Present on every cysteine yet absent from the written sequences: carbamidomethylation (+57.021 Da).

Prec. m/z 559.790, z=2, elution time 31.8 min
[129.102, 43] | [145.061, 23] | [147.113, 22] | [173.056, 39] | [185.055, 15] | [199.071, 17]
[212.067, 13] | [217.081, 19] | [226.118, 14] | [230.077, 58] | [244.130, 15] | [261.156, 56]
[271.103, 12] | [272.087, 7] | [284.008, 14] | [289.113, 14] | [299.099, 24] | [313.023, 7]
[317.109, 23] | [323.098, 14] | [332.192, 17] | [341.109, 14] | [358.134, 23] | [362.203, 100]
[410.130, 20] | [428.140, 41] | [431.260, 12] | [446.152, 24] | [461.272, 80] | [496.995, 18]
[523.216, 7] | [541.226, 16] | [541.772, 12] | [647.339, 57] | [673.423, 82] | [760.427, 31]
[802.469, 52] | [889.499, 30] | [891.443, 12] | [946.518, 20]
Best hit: N[+0.9840]GGSEIVVTNK 0.99
Elemental formula: C46H79N13O19 | Bonds covered: 8 of 10 | Organism: Homo sapiens
Peak identities:
129.102  y(1)-H2O
145.061  a(2)
147.113  y(1)
173.056  b(2)
199.071  internal SE-H2O
212.067  b(3)-H2O
217.081  internal SE
230.077  b(3)
244.130  y(2)-NH3
261.156  y(2)
289.113  a(4)
299.099  b(4)-H2O
317.109  b(4)
362.203  y(3)
428.140  b(5)-H2O
446.152  b(5)
461.272  y(4)
541.226  b(6)-H2O
673.423  y(6)
802.469  y(7)
889.499  y(8)
946.518  y(9)

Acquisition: Sample: Homo sapiens. Protease used: trypsin. Fragmentation by HCD.